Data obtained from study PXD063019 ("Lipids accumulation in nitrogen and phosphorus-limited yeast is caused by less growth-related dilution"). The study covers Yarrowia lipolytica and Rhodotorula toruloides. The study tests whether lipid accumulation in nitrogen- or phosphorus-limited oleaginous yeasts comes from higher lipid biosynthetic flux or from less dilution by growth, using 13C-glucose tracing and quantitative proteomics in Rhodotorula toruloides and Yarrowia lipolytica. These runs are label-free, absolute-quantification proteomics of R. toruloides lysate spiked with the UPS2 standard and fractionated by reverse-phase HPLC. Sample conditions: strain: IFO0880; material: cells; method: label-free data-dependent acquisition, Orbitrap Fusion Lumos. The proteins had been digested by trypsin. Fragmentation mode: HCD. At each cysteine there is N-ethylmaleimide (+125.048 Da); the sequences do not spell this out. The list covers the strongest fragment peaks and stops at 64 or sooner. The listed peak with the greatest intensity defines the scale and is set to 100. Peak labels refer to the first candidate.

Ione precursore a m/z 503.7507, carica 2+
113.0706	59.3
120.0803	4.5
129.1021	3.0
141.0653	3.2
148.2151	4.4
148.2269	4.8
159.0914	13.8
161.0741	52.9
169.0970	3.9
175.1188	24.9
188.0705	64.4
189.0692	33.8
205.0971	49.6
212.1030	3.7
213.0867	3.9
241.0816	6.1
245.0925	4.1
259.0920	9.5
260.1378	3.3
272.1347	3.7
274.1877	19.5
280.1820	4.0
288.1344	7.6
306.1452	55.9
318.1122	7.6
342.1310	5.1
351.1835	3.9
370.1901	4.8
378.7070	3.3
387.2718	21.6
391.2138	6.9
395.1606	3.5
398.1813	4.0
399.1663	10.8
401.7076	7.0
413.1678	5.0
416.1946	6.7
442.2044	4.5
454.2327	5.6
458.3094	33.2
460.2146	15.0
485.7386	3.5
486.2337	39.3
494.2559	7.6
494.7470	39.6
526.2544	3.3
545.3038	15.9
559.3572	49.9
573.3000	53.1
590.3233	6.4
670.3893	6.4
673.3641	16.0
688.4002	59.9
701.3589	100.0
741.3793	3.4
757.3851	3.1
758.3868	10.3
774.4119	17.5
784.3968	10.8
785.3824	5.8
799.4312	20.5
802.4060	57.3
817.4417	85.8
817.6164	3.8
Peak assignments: 205.10 -> y1 | 306.15 -> y2 | 272.13 -> b2 | 460.21 -> b4 | 573.30 -> b5 | 701.36 -> b6 | 351.18 -> b6(2+) | 802.41 -> b7 | 401.71 -> b7(2+) | 288.13 -> y2-18 | 416.19 -> y3-18 | 442.20 -> b4-18 | 784.40 -> b7-18 | 785.38 -> b7-17 | 545.30 -> a5 | 673.36 -> a6 | 774.41 -> a7 | 494.75 -> precursor-18(2+) | 159.09 -> W immonium
Shortlist:
- RDTSIQTW (confident, 98%)
PTMs: none | Backbone bonds with an ion: 5 of 7 | Specificity: one end was not made by the enzyme | Order not fixed by the main ion series: R1-D2, T3-S4